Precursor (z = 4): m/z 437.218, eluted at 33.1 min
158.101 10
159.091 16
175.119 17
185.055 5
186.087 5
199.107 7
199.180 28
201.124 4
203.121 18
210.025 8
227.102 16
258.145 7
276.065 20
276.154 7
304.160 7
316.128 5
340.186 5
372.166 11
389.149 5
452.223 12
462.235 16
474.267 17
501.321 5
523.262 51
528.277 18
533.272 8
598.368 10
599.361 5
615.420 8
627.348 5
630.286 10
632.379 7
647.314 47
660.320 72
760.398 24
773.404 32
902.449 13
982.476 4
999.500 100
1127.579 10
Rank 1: MVC[+57.0215]DIKPEIHANYR
Probability: 99%
Modified residues: carbamidomethylation on C3 | Formula: C75H120N22O22S2 | Matched intensity: 56% | Backbone bonds with an ion: 7 of 13 | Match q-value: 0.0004 | Order not shown by the fragments: M1-K6, N12-Y13
Peak labels:
175.119 → y1 +R
452.223 → y3 +NY
523.262 → y4 +A
660.320 → y5 +H
773.404 → y6 +I
902.449 → y7 +E
999.500 → y8 +P
982.476 → y8-NH3
203.121 → a2
186.087 → AN internal
199.107 → PE-CO internal
227.102 → PE internal
276.065 → C[+57.0215]D internal
340.186 → PEI internal
389.149 → C[+57.0215]DI internal

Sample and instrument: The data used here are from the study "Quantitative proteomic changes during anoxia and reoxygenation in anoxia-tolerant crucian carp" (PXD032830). Experimental condition: organism: Carassius carassius. For digestion, trypsin was used. Mass spectrometer used: Q Exactive.